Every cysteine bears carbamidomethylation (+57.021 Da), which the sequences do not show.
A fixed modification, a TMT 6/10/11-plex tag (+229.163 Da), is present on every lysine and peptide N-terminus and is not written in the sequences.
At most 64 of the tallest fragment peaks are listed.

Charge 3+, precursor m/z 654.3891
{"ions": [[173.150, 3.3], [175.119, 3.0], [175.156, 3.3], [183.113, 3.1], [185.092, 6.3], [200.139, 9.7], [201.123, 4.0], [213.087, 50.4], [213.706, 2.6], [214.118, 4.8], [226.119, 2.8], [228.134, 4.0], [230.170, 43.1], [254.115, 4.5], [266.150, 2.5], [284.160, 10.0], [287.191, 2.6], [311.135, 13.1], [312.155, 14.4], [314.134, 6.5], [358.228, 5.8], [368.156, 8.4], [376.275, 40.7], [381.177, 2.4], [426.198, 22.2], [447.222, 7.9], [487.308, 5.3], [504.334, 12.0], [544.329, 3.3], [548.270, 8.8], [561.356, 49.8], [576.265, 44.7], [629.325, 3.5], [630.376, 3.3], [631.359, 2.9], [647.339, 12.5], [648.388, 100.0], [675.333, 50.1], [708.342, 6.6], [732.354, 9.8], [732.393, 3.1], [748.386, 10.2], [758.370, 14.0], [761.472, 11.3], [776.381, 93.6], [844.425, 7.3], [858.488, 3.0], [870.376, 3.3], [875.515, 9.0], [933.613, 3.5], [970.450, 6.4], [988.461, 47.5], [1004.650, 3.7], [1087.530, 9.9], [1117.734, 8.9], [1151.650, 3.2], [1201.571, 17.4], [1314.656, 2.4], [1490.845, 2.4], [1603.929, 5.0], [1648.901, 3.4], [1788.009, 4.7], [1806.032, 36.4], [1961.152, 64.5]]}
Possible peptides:
* QLEEDIAAKEK (confidence 0.99)
Modifications: only the fixed ones; Molecular formula: C78[13C]12H152N17[15N]3O27; Mass error: +0.3 ppm; Intensity explained: 30%; Bonds covered: 6 of 10; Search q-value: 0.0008; From protein: Isoform 6 of Tropomyosin alpha-1 chain (TPM1, P09493-6); Protein positions: 38-48; Protein's organism: Homo sapiens; Neutral mass: 1960.145 Da; Residues the ladder does not order: E3-D5, A8-E10
Ion assignments:
whole tag	230.17
b1	358.23
y1	376.28
y2-H2O	487.31
precursor-H2O+++	648.39
b5	844.43
y4	933.61
y5	1004.65
y6	1117.73
y9	1490.85
y10	1603.93
precursor	1961.15

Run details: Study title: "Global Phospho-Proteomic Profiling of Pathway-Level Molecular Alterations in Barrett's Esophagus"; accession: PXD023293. Taxon: Homo sapiens. Recorded for this sample: material: esophageal biopsy; multiplexed: Barrett's esophagus, paired adjacent normal and non-Barrett's control biopsies. Protein digestion was performed with trypsin. Mass spectrometer: Q Exactive HF-X. Processing: isotope clusters collapsed and converted to charge 1; other peaks left as measured.